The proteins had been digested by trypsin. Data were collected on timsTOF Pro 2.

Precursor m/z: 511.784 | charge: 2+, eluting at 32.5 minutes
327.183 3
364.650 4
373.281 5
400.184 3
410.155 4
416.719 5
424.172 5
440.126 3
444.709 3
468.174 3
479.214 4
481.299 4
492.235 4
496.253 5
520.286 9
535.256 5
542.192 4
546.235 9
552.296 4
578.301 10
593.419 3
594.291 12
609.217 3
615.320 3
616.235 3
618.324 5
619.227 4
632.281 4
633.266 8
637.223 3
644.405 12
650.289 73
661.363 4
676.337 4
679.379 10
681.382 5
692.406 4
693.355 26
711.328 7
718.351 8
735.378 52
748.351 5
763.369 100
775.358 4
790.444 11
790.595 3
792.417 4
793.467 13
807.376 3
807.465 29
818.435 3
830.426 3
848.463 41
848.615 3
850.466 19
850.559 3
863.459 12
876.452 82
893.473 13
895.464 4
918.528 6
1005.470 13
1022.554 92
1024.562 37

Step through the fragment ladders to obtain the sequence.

The neutral mass is 1021.553 Da for the 2+ precursor at m/z 511.784.

For the y series, read from the C-terminus and start from water plus a proton (19.018):
y ion 373.281: +354.263 = a gap of unknown composition
y ion 644.405: +271.124 = maybe D + R; order not shown
y ion 807.465: +163.060 = Y
Step from the last y ion to MH+: 215.10 = maybe N + T, or Q + S; order not shown

b series (read from the N-terminus; start 1.007, a proton):
b ion 535.256: +534.249 = a gap of unknown composition
b ion 650.289: +115.033 = D
b ion 763.369: +113.080 = L/I
b ion 876.452: +113.083 = L/I
Subtracting water and the last b ion from MH+: 128.10 = K

From b 535.256, y 644.405 and the neutral mass: 156.09 = R

Result: {215.10}YRDLLK, incomplete where a mass is shown. Read L as L or I.

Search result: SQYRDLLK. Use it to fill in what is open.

215.10: SQ, 215.091 by calculation
Peptide mass: 1021.556 Da (calculated).

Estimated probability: 99%
Peak labels:
  373.281 y3 +LLK
  644.405 y5 +RD
  807.465 y6 +Y
  535.256 b4
  650.289 b5 +D
  763.369 b6 +L
  876.452 b7 +L
  790.444 y6-NH3
  632.281 b5-H2O
  633.266 b5-NH3
  735.378 a6
  848.463 a7
  1022.554 p